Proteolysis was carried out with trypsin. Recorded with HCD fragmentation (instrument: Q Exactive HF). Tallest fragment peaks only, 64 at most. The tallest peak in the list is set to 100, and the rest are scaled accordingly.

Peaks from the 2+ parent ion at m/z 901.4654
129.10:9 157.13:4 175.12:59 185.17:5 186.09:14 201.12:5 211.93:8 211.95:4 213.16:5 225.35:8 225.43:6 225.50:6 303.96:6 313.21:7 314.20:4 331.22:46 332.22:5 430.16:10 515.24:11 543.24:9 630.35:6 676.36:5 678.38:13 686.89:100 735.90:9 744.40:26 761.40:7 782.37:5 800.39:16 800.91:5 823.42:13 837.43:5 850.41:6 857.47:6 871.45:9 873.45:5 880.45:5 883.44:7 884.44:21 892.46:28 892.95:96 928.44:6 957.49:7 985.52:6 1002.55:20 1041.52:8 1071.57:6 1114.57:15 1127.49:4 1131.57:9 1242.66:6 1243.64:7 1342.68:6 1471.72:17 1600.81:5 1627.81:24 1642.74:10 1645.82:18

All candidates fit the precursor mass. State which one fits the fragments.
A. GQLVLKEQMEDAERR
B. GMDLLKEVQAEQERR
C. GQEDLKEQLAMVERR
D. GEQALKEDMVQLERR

Select C (GQEDLKEQLAMVERR). Matched b and y ions per candidate: 6 for A, 5 for B, 17 for C and 6 for D.

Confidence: 99%
Matched peaks: 175.12 y1, 331.22 y2, 761.40 y6, 1002.55 y8, 1131.57 y9, 630.35 y10++, 686.89 y11++, 744.40 y12++, 186.09 b2, 430.16 b4, 543.24 b5, 800.39 b7, 928.44 b8, 1041.52 b9, 1342.68 b12, 1471.72 b13, 1627.81 b14, 313.21 y2-H2O, 314.20 y2-NH3, 857.47 y7-NH3, 985.52 y8-NH3, 1114.57 y9-NH3, 1242.66 y10-NH3, 678.38 y11-NH3++, 735.90 y12-NH3++, 782.37 b7-H2O, 515.24 a5, 892.46 parent-H2O++, 892.95 parent-NH3++